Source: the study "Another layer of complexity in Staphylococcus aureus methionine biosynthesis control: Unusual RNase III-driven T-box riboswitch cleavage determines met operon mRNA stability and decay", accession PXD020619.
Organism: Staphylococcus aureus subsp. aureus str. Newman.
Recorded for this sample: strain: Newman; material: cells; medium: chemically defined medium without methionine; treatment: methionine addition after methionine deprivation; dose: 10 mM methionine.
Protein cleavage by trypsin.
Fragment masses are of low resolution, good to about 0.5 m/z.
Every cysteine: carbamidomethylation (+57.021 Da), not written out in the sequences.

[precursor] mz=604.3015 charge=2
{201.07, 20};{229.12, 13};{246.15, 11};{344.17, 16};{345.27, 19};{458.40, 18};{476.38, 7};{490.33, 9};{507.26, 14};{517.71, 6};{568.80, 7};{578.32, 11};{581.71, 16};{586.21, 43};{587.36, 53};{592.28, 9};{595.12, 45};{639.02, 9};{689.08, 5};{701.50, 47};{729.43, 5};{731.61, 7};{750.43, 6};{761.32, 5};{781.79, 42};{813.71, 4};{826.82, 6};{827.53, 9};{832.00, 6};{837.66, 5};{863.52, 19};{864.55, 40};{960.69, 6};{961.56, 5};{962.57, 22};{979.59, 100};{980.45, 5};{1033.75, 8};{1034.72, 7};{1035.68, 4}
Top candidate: DIDYDQIVAR
Assignment confidence: 0.99
Share of listed intensity explained: 61%
Cleavages seen: 7 of 9
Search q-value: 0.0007
Protein: Haloacid dehalogenase-like hydrolase (NWMN_2221, A0A0H3KIF3)
Observed mass: 1206.588 Da
Residues the ladder does not order: D1-I2, D5-Q6
Interpreted peaks:
201.07,a2
229.12,b2
246.15,y2
344.17,b3
345.27,y3
458.40,y4
490.33,y8^2
507.26,b4
595.12,precursor-H2O^2
701.50,y6
750.43,b6
863.52,b7
864.55,y7
962.57,b8
979.59,y8
980.45,y8 iso1
1033.75,b9
1034.72,b9 iso1